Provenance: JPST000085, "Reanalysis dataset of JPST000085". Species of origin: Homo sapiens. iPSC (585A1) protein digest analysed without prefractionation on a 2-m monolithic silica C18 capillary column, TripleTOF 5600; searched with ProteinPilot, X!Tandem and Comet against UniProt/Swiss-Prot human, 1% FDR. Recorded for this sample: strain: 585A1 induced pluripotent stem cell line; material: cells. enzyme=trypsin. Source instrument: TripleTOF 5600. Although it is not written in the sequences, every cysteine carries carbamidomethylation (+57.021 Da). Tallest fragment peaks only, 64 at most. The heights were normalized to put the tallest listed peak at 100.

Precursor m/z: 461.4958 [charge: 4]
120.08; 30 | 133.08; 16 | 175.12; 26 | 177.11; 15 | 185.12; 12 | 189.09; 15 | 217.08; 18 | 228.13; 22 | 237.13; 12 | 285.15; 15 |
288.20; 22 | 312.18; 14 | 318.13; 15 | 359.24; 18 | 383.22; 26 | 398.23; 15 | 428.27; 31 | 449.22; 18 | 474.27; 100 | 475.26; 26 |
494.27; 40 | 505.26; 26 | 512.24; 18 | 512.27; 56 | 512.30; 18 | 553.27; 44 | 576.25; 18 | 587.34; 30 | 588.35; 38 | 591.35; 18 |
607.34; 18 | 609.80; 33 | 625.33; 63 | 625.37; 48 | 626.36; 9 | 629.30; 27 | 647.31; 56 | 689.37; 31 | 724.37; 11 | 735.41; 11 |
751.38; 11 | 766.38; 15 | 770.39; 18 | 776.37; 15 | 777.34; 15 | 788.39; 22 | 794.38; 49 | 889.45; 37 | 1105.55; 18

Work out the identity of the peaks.
175.12: y1 +R | 312.18: y2 +H | 383.22: y3 +A | 512.27: y4 +E | 625.33: y5 +L | 889.45: y7 +TY | 553.27: y9++ +SE | 609.80: y10++ +L | 228.13: b2 +QV | 625.37: b6 | 607.34: y5-H2O | 770.39: y6-H2O | 494.27: b5-H2O | 318.13: int. SET

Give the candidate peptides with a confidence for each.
{"QVVQGLLSETYLEAHR": 0.99}

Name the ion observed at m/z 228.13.
The signal at m/z 228.13 is annotated b2: the first 2 residues (QV), charge 1+.

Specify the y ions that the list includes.
y1, y2, y3, y4, y5, y7, y9 and y10.

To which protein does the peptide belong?
DNA replication licensing factor MCM7 (MCM7, P33993), residues 287 to 302.

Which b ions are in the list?
b2 and b6.